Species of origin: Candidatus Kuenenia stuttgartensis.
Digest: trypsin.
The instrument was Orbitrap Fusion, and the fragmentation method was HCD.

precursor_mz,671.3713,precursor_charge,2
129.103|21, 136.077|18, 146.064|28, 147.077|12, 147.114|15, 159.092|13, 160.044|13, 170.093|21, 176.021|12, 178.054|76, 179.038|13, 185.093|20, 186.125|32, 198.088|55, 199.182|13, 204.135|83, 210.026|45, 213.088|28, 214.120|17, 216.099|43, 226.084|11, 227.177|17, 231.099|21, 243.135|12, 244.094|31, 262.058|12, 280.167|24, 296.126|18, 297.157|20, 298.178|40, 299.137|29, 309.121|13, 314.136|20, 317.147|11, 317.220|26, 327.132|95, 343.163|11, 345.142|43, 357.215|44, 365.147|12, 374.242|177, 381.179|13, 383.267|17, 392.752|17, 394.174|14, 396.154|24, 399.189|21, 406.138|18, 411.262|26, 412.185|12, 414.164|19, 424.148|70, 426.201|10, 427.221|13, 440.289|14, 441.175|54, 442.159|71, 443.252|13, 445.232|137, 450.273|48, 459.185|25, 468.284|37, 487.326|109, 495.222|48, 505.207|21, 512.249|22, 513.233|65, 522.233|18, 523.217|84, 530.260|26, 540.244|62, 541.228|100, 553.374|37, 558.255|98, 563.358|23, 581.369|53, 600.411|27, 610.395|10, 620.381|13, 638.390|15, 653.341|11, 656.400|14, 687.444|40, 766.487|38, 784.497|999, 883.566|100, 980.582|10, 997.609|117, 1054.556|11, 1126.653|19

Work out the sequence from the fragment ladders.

Given a precursor m/z of 671.3713 and a charge of 2+, the neutral mass equals 1340.728 Da.

Stepping through the y ions from the C-terminus, beginning from water plus a proton (19.018):
y1 147.114: +128.096 = K
y2 204.135: +57.021 = G
y3 317.220: +113.085 = L/I
y4 374.242: +57.022 = G
y5 487.326: +113.084 = L/I
y6 600.411: +113.085 = L/I
y7 687.444: +87.033 = S
y8 784.497: +97.053 = P
y9 883.566: +99.069 = V
y10 997.609: +114.043 = N
y11 1126.653: +129.044 = E
From the end of the y ladder to the whole peptide (MH+): 215.08 = maybe N + T, or Q + S; order not shown

Reading from the N-terminal end, the b series starts at a proton (1.007):
b? 216.099: +215.092 = maybe N + T, or Q + S; order not shown
b? 345.142: +129.043 = E
b? 459.185: +114.043 = N
b? 558.255: +99.070 = V

Partial sequence: [215.092]ENVPSLLGLGK. Read L as L or I.

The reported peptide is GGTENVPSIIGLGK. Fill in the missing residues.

215.092: GGT, 215.091 by calculation
Its calculated mass is 1340.730 Da, and the precursor gives 1340.728.

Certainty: very strong
Annotation: y1-H2O+ at 129.103, y1+ at 147.114, int(PS) at 185.093, y2-H2O+ at 186.125, b3-H2O+ at 198.088, int(II-CO) at 199.182, y2+ at 204.135, int(TE-H2O) at 213.088, int(NV) at 214.120, b3+ at 216.099, int(EN-H2O) at 226.084, int(II) at 227.177, int(TE) at 231.099, int(EN) at 244.094, int(PSI-H2O) at 280.167, int(PSI) at 298.178, a4+ at 317.147, y3+ at 317.220, b4-H2O+ at 327.132, int(ENV) at 343.163, b4+ at 345.142, y4-NH3+ at 357.215, y4+ at 374.242, y8++ at 392.752, int(PSII) at 411.262, b5-H2O+ at 441.175, b5-NH3+ at 442.159, b5+ at 459.185, int(PSIIG) at 468.284, y5+ at 487.326, a6+ at 530.260, b6-H2O+ at 540.244, b6-NH3+ at 541.228, b6+ at 558.255, int(PSIIGL) at 581.369, y6+ at 600.411, y7+ at 687.444, y8-H2O+ at 766.487, y8+ at 784.497, y9+ at 883.566, y10-NH3+ at 980.582, y10+ at 997.609, y11+ at 1126.653